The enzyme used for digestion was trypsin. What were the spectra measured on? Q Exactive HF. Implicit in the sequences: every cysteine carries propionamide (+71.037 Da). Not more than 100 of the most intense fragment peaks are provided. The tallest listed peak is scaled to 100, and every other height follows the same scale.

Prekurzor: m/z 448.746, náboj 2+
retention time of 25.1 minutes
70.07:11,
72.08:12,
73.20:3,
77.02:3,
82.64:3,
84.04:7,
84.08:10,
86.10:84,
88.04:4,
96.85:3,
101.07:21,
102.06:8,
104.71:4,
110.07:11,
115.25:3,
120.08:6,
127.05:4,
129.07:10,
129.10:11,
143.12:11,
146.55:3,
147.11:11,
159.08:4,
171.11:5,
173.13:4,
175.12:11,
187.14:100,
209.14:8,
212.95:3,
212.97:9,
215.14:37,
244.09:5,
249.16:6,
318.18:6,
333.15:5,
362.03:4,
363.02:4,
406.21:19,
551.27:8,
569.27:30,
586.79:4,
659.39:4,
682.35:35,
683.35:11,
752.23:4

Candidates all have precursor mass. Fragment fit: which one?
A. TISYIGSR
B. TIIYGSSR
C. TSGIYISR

Answer: B (TIIYGSSR).

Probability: 0.95
Fragment assignments: y1 (175.12), y4 (406.21), y5 (569.27), y6 (682.35), b2 (215.14), a2 (187.14), Imm-L/I (86.10)